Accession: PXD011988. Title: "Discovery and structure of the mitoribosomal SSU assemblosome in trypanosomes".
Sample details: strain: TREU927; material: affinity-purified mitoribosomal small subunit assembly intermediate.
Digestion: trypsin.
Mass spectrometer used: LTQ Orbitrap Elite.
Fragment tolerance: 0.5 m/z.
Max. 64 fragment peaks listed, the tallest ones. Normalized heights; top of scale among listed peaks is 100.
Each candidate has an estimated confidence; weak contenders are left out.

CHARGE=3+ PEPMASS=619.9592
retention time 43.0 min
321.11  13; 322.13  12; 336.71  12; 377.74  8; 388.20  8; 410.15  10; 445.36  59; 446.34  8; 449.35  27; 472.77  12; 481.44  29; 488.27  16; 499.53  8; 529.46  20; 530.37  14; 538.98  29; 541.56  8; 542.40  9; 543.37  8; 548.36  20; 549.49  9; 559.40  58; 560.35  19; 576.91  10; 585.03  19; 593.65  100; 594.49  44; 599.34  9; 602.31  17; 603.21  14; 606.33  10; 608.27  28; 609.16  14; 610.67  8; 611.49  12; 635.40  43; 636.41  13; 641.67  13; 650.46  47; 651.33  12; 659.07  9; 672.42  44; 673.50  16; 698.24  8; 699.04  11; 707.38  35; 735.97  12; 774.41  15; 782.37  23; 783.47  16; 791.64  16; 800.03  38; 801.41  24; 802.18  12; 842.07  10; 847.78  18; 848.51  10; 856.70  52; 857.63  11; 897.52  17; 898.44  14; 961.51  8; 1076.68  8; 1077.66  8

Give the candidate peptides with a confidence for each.
#1 RMAEFFDC(+57.02)ELNGQLK | 99%

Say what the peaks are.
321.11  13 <?>; 322.13  12 <?>; 336.71  12 <?>; 377.74  8 <?>; 388.20  8 <y3>; 410.15  10 <?>; 445.36  59 <y4>; 446.34  8 <y4 M+1>; 449.35  27 <b7(2+)>; 472.77  12 <?>; 481.44  29 <y8(2+)>; 488.27  16 <b4>; 499.53  8 <?>; 529.46  20 <b8(2+)>; 530.37  14 <?>; 538.98  29 <y9(2+)>; 541.56  8 <y5-H2O>; 542.40  9 <y5-NH3>; 543.37  8 <?>; 548.36  20 <?>; 549.49  9 <?>; 559.40  58 <y5>; 560.35  19 <y5 M+1>; 576.91  10 <?>; 585.03  19 <?>; 593.65  100 <b9(2+)>; 594.49  44 <?>; 599.34  9 <?>; 602.31  17 <?>; 603.21  14 <?>; 606.33  10 <?>; 608.27  28 <?>; 609.16  14 <?>; 610.67  8 <?>; 611.49  12 <?>; 635.40  43 <b5>; 636.41  13 <b5 M+1>; 641.67  13 <?>; 650.46  47 <b10(2+)>; 651.33  12 <?>; 659.07  9 <?>; 672.42  44 <y6>; 673.50  16 <y6 M+1>; 698.24  8 <?>; 699.04  11 <?>; 707.38  35 <b11(2+)>; 735.97  12 <b12(2+)>; 774.41  15 <?>; 782.37  23 <b6>; 783.47  16 <?>; 791.64  16 <?>; 800.03  38 <b13(2+)>; 801.41  24 <y7>; 802.18  12 <?>; 842.07  10 <?>; 847.78  18 <?>; 848.51  10 <?>; 856.70  52 <b14(2+)>; 857.63  11 <?>; 897.52  17 <b7>; 898.44  14 <?>; 961.51  8 <y8>; 1076.68  8 <y9>; 1077.66  8 <?>

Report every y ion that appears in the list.
y3, y4, y5, y6, y7, y8 and y9.

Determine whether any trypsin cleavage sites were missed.
Missed cleavages: 1; C-terminal to R1.